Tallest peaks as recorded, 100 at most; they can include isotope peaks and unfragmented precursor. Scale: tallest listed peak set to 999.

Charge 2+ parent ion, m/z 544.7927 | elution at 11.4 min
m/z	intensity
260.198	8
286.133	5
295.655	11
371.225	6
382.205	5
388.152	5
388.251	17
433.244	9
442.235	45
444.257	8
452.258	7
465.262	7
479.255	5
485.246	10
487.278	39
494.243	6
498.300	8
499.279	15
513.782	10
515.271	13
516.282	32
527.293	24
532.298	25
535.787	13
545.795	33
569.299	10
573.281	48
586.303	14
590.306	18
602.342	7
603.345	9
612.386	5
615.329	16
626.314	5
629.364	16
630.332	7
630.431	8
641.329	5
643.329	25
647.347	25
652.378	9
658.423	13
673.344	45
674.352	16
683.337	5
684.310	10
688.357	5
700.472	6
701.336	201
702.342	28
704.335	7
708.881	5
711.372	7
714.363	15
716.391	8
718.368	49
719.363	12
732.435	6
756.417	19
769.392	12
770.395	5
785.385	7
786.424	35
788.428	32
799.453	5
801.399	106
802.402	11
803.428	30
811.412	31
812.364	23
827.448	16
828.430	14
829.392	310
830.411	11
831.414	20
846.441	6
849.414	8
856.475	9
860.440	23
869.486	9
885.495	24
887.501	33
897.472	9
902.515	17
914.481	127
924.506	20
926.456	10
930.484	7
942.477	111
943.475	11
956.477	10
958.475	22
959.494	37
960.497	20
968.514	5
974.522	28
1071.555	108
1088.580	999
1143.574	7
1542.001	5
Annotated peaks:
* 260.198 = y(2)+
* 388.251 = y(3)+
* 647.347 = y(5)+
* 902.515 = y(7)+
* 487.278 = y(8)++
* 286.133 = b(3)+
* 442.235 = b(4)+
* 573.281 = b(5)+
* 701.336 = b(6)+
* 829.392 = b(7)+
* 942.477 = b(8)+
* 371.225 = y(3)-NH3+
* 498.300 = y(4)-H2O+
* 499.279 = y(4)-NH3+
* 630.332 = y(5)-NH3+
* 786.424 = y(6)-NH3+
* 885.495 = y(7)-NH3+
* 684.310 = b(6)-NH3+
* 812.364 = b(7)-NH3+
* 673.344 = a(6)+
* 801.399 = a(7)+
* 914.481 = a(8)+
* 535.787 = p-H2O++
* 1088.580 = p+
* 515.271 = int VRMQ
* 674.352 = a(6)+ isotope
* 702.342 = b(6)+ isotope
* 802.402 = a(7)+ isotope
* 943.475 = b(8)+ isotope
Candidates, best first:
#1 DAVRMQQLK | 99%
Modifications: none
Share of listed intensity explained: 69%
Bonds covered: 8 of 8
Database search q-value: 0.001
Organism: Homo sapiens
Measured neutral mass: 1087.571 Da

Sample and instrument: The sample comes from Homo sapiens. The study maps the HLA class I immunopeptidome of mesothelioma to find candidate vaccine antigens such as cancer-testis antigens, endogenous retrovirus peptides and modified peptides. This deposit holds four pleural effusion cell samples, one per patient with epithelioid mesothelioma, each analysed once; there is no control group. Keep in mind that nobody digested this sample with a protease before measuring it. Run on Bruker Daltonics timsTOF series.